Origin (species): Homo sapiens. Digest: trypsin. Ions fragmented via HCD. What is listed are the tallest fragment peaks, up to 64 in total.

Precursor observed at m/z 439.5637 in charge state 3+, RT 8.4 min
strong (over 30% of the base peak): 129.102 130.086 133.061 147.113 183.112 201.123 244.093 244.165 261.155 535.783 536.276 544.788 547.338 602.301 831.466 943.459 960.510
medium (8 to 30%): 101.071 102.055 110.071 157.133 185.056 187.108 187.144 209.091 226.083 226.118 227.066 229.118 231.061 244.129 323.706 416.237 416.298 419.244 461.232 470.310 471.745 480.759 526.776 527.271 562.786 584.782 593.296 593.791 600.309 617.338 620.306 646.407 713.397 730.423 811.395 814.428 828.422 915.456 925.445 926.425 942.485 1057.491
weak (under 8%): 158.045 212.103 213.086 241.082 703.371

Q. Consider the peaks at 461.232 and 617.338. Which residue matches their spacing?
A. Between the peaks lies a gap of 156.106, matching arginine (R), for which the residue mass is 156.101.

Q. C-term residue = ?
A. The residue is lysine (K).

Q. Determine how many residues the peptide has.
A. A total of 11 residues.

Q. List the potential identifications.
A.
* LDQETLRAENK (prob. 99%)

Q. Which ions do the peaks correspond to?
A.
147.113	y1+
261.155	y2+
461.232	y4+
617.338	y5+
730.423	y6+
831.466	y7+
416.237	y7++
960.510	y8+
480.759	y8++
544.788	y9++
602.301	y10++
229.118	b2+
129.102	y1-H2O+
130.086	y1-NH3+
244.129	y2-NH3+
600.309	y5-NH3+
713.397	y6-NH3+
535.783	y9-H2O++
536.276	y9-NH3++
593.296	y10-H2O++
593.791	y10-NH3++
201.123	a2+
244.093	internal-DQ
101.071	Q immonium
102.055	E immonium

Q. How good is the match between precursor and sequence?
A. Taking 439.5650 as the calculated m/z, the error equals -3.0 ppm.

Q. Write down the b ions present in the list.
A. b2.

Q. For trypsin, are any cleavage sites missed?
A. Count: 1. Location: after R7.